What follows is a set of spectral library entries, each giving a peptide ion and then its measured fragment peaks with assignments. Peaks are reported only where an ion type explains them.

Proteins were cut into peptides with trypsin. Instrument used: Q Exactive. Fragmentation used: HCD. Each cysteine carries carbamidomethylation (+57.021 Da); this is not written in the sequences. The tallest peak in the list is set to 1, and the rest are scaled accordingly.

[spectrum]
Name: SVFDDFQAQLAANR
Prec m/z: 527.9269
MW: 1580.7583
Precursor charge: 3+
120.081:0.75 [immonium F]
157.133:0.03 [internal-LA-CO]
158.092:0.04 [y1-NH3+]
159.113:1.00 [a2+]
175.119:0.17 [y1+]
185.129:0.02 [internal-LA]
187.107:0.28 [b2+]
200.103:0.10 [internal-QA]
235.108:0.11 [internal-FD-CO]
263.102:0.14 [internal-FD]
272.134:0.08 [y2-NH3+]
276.132:0.07 [internal-FQ]
289.157:0.07 [y2+]
313.185:0.04 [internal-AQL]
334.173:0.03 [b3+]
343.171:0.04 [y3-NH3+]
360.197:0.21 [y3+]
378.129:0.32 [internal-FDD]
414.207:0.04 [y4-NH3+]
431.236:0.54 [y4+]
506.190:0.02 [internal-DDFQ]
525.194:0.03 [internal-FDDF]
544.319:0.45 [y5+]
546.218:0.06 [b5-H2O+]
564.228:0.07 [b5+]
655.351:0.10 [y6-NH3+]
672.379:0.24 [y6+]
711.299:0.03 [b6+]
726.387:0.04 [y7-NH3+]
743.416:0.30 [y7+]
854.442:0.05 [y8-NH3+]
871.467:0.10 [y8+]
Match confidence: 99%

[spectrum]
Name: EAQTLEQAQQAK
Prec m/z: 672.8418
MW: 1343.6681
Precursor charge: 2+
129.102:0.19 [y1-H2O+]
130.086:0.11 [y1-NH3+]
147.113:0.22 [y1+]
173.092:0.25 [a2+]
183.076:0.40 [b2-H2O+]
187.144:0.14 [internal-TL-CO]
200.102:0.44 [internal-AQ]
201.086:0.13 [b2+]
212.102:0.28 [internal-QT-H2O]
215.138:0.12 [internal-TL]
218.149:0.27 [y2+]
230.113:0.11 [internal-QT]
240.097:0.13 [internal-EQ-H2O]
243.133:0.09 [internal-LE]
257.124:0.08 [internal-QQ]
258.108:0.10 [internal-EQ]
301.151:0.07 [a3+]
311.134:0.70 [b3-H2O+]
328.160:0.18 [internal-QAQ]
328.198:0.16 [y3-H2O+]
329.143:0.17 [b3+]
329.183:0.21 [y3-NH3+]
346.208:0.30 [y3+]
412.184:0.44 [b4-H2O+]
430.190:0.11 [b4+]
457.242:0.24 [y4-NH3+]
474.268:0.25 [y4+]
525.262:0.14 [b5-H2O+]
543.274:0.08 [b5+]
545.303:0.56 [y5+]
563.795:0.18 [y10-H2O++]
654.311:0.08 [b6-H2O+]
656.339:0.34 [y6-NH3+]
784.388:0.23 [y7-H2O+]
785.381:0.15 [y7-NH3+]
802.404:1.00 [y7+]
915.484:0.48 [y8+]
999.509:0.08 [y9-NH3+]
1016.535:0.54 [y9+]
Match confidence: 99%

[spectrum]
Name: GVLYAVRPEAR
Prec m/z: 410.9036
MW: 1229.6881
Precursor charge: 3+
112.087:0.07 [immonium R-NH3]
129.102:1.00 [a2+]
136.075:0.42 [immonium Y]
143.118:0.07 [internal-AV-CO]
157.097:0.20 [b2+]
158.093:0.04 [y1-NH3+]
171.113:0.04 [internal-AV]
175.119:0.32 [y1+]
207.112:0.08 [internal-YA-CO]
235.107:0.08 [internal-YA]
246.156:0.47 [y2+]
249.159:0.20 [internal-LY-CO]
270.180:0.03 [b3+]
277.153:0.05 [internal-LY]
314.680:0.03 [y5++]
327.212:0.03 [internal-AVR]
348.190:0.03 [internal-LYA]
364.213:0.04 [y6++]
399.731:0.34 [y7++]
472.252:0.20 [y4+]
481.263:0.61 [y8++]
504.277:0.18 [b5+]
537.805:0.73 [y9++]
603.346:0.35 [b6+]
611.327:0.06 [y5-NH3+]
710.392:0.08 [y6-NH3+]
781.430:0.16 [y7-NH3+]
944.485:0.05 [y8-NH3+]
Match confidence: 99%

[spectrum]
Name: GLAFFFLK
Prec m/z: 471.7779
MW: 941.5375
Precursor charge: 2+
120.081:0.29 [immonium F]
129.102:0.11 [y1-H2O+]
130.086:0.10 [y1-NH3+]
143.118:1.00 [a2+]
147.113:0.11 [y1+]
171.113:0.39 [b2+]
191.118:0.09 [internal-AF-CO]
219.113:0.14 [internal-AF]
233.164:0.03 [internal-FL-CO]
242.150:0.06 [b3+]
242.187:0.04 [y2-H2O+]
260.196:0.13 [y2+]
261.158:0.02 [internal-FL]
267.149:0.11 [internal-FF-CO]
295.143:0.21 [internal-FF]
366.180:0.24 [internal-AFF]
407.268:0.13 [y3+]
442.213:0.09 [internal-FFF]
513.248:0.07 [internal-AFFF]
554.334:0.15 [y4+]
701.398:0.08 [y5+]
772.439:0.23 [y6+]
Match confidence: 99%

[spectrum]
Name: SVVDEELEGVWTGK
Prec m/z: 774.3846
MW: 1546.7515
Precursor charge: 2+
129.102:0.08 [y1-H2O+]
130.086:0.04 [y1-NH3+]
147.113:0.06 [y1+]
159.092:0.04 [immonium W]
159.113:1.00 [a2+]
169.097:0.03 [b2-H2O+]
186.124:0.02 [y2-H2O+]
187.107:0.88 [b2+]
204.134:0.25 [y2+]
215.103:0.16 [internal-VD]
217.082:0.03 [internal-DE-CO]
243.134:0.04 [internal-EL]
245.076:0.12 [internal-DE]
259.091:0.05 [internal-EE]
286.140:0.02 [internal-EGV]
286.175:0.07 [b3+]
287.172:0.03 [y3-H2O+]
288.133:0.03 [internal-WT]
300.155:0.02 [internal-LEG]
305.181:0.33 [y3+]
344.145:0.08 [internal-VDE]
354.165:0.03 [internal-EEL-H2O]
356.109:0.03 [internal-DEE-H2O]
372.175:0.03 [internal-EEL]
374.118:0.14 [internal-DEE]
383.193:0.02 [b4-H2O+]
399.221:0.03 [internal-LEGV]
401.206:0.05 [b4+]
444.222:0.03 [internal-GVWT]
473.185:0.05 [internal-VDEE]
473.251:0.04 [y4-H2O+]
491.260:0.57 [y4+]
512.232:0.04 [b5-H2O+]
530.242:0.03 [b5+]
590.330:0.06 [y5+]
641.272:0.04 [b6-H2O+]
647.350:0.35 [y6+]
659.286:0.03 [b6+]
758.389:0.05 [y7-H2O+]
776.392:0.26 [y7+]
889.478:0.21 [y8+]
1000.501:0.04 [y9-H2O+]
1018.520:0.15 [y9+]
1129.545:0.03 [y10-H2O+]
1147.563:0.10 [y10+]
1244.567:0.02 [y11-H2O+]
1262.590:0.20 [y11+]
1361.654:0.11 [y12+]
Match confidence: 99%